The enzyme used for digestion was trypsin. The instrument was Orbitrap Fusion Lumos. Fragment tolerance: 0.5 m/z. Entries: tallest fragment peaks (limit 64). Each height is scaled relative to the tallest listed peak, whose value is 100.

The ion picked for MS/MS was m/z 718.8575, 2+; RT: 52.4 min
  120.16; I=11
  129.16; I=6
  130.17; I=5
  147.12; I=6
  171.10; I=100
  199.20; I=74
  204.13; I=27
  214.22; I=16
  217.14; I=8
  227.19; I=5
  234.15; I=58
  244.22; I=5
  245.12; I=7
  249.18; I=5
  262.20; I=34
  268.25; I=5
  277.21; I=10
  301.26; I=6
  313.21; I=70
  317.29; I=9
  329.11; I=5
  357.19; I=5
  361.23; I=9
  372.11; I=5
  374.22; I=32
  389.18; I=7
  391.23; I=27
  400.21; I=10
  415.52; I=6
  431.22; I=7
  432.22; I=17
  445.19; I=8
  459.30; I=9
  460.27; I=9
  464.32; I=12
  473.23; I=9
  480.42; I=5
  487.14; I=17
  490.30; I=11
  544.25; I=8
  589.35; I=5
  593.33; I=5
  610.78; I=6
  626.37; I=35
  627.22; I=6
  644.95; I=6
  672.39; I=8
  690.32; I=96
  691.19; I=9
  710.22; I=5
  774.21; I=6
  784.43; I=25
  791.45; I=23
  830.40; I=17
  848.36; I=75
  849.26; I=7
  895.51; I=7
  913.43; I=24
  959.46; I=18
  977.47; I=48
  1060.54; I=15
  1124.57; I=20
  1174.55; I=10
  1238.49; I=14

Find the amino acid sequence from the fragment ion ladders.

Precursor: m/z 718.8575; charge: 2+; neutral mass: 1435.700 Da.

Here is the y series, read from the C-terminus and starting from water plus a proton (19.018):
y1 147.12: +128.10 = K/Q
y2 204.13: +57.01 = G
y3 317.29: +113.16 = L/I
y4 464.32: +147.03 = perhaps F, or M(+15.99)
y5 593.33: +129.01 = E
y6 690.32: +96.99 = P
y7 791.45: +101.13 = T
y8 848.36: +56.91 = G
y9 977.47: +129.11 = E
y10 1124.57: +147.10 = F
y11 1238.49: +113.92 = N
Taking the last y ion from MH+ leaves 198.22 = tentatively P + T, or V + V, order unknown

For the b series, read from the N-terminus and start from a proton (1.007):
b2 199.20: +198.19 = tentatively P + T, or V + V, order unknown
b3 313.21: +114.01 = N
b4 460.27: +147.06 = F
b5 589.35: +129.08 = E

From these steps alone: [198.19]NFEGTPE[147.03]LG(K/Q). Each L may be isoleucine.

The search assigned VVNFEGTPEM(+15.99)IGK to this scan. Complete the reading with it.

VV weighs 198.137, for the gap of 198.19.
M(+15.99) weighs 147.035, for the gap of 147.03.
Calculated mass 1435.702 Da; observed 1435.700 Da.

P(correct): 99%
Assignments:
- imm(F), 120.16
- y1-H2O, 129.16
- y1, 147.12
- a2, 171.10
- b2, 199.20
- y2, 204.13
- b3, 313.21
- y3, 317.29
- a4, 432.22
- b4, 460.27
- y4, 464.32
- y9-H2O^2+, 480.42
- b5, 589.35
- y5, 593.33
- y11-H2O^2+, 610.78
- y6-H2O, 672.39
- y6, 690.32
- y6 isotope, 691.19
- y7, 791.45
- y8-H2O, 830.40
- y8, 848.36
- y8 isotope, 849.26
- y9-H2O, 959.46
- y9, 977.47
- y10, 1124.57
- y11, 1238.49